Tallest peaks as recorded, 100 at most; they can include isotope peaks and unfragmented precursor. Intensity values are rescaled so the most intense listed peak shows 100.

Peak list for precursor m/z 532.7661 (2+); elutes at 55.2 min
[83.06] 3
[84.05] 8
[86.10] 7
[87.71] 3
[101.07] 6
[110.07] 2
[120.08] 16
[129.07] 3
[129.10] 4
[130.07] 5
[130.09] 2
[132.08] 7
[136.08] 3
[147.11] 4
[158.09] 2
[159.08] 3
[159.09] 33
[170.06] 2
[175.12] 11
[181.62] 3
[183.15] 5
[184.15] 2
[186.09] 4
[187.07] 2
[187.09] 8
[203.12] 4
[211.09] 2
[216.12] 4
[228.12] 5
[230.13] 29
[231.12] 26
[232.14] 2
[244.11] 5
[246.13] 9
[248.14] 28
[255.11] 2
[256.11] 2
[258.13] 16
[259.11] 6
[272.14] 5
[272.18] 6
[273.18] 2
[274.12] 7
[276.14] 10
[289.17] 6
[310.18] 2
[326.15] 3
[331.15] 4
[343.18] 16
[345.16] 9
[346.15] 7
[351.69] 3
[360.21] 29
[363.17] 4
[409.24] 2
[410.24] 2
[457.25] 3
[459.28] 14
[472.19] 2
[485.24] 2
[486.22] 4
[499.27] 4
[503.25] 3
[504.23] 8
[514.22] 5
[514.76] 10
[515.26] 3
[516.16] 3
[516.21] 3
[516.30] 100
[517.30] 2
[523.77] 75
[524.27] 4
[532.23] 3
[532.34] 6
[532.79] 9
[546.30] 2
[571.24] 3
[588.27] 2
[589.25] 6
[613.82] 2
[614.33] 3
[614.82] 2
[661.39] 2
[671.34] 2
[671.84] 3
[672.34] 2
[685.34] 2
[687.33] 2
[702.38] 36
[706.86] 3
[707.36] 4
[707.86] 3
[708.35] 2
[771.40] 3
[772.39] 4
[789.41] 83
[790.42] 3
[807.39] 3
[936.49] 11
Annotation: 84.05 imm. Q-NH3 | 101.07 a1 | 120.08 imm. F | 158.09 y1-NH3 | 159.09 imm. W | 175.12 y1 | 216.12 internal WG-CO | 244.11 internal WG | 246.13 internal SW-CO | 248.14 a2 | 256.11 internal SW-H2O | 258.13 b2-H2O | 259.11 b2-NH3 | 272.14 y2-NH3 | 274.12 internal SW | 276.14 b2 | 289.17 y2 | 331.15 internal SWG | 343.18 y6-NH3²⁺ | 345.16 b3-H2O | 346.15 b3-NH3 | 351.69 y6²⁺ | 360.21 y3 | 363.17 b3 | 459.28 y4 | 499.27 y5-NH3 | 516.30 y5 | 517.30 y5+i | 523.77 p-H2O²⁺ | 524.27 p-H2O²⁺+i | 588.27 b5-H2O | 589.25 b5-NH3 | 702.38 y6 | 771.40 y7-H2O | 772.39 y7-NH3 | 789.41 y7 | 790.42 y7+i | 936.49 y8
Assignment: QFSWGVANR
Confidence: 99%
Alternatives: none found
Calculated mass: 1063.5199 Da | Mass error: -2.1 ppm | Intensity explained: 69% | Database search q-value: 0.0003 | Order not shown by the fragments: none

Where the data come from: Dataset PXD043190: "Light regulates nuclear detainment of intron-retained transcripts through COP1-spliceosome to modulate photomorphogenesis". The sample was sourced from Arabidopsis thaliana. The digesting enzyme was trypsin. Instrument used: Orbitrap Fusion. Fragmentation used: HCD.